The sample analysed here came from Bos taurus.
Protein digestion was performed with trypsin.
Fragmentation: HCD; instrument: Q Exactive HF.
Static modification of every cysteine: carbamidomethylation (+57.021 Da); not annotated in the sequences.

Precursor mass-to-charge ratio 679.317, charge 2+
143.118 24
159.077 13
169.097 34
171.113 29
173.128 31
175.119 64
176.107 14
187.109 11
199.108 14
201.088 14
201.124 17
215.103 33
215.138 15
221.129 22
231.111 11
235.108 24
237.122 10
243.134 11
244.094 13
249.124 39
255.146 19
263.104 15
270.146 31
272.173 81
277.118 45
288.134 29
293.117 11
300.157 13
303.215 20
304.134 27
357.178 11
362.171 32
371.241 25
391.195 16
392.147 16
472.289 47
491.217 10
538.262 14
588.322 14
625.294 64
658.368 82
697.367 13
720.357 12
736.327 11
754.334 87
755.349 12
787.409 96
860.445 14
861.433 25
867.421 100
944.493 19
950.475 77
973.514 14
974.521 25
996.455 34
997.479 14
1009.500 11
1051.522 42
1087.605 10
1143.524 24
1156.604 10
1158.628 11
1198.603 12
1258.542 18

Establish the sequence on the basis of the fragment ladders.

Precursor m/z 679.317 at 2+ works out to 1356.619 Da neutral mass.

From the C-terminus, the y series, with water plus one proton (19.018) as its origin:
y1 175.119: +156.101 = R
y3 391.195: +216.076 = a gap that could be D + T, or E + S
y4 538.262: +147.067 = F
y5 625.294: +87.032 = S
y6 754.334: +129.040 = E
y7 867.421: +113.087 = L/I
y8 996.455: +129.034 = E
y9 1143.524: +147.069 = F
y10 1258.542: +115.018 = D
Remaining mass between the last y ion and MH+: 99.08 = V

Starting from a proton (1.007), the b series reads from the N-terminus:
b2 215.103: +214.096 = a gap that could be D + V
b3 362.171: +147.068 = F
b4 491.217: +129.046 = E

What the steps support is VDFELESF<gap 216.076>R; they leave the rest open. Read L as L or I.

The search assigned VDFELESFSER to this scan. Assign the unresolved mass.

216.076: SE, 216.075 by calculation
Peptide mass: 1356.620 Da (calculated).

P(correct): 0.99
Ions assigned:
y1: 175.119
y3: 391.195
y4: 538.262
y5: 625.294
y6: 754.334
y7: 867.421
y8: 996.455
y9: 1143.524
y10: 1258.542
b2: 215.103
b3: 362.171
b4: 491.217
y6-H2O: 736.327
a2: 187.109
internal-DFE: 392.147
Likely also present: GTFTYEWTVPR (2+), giving b2 159.077, y2 272.173, y3 371.241, y4 472.289, y5 658.368, y6 787.409, y7 950.475, y8 1051.522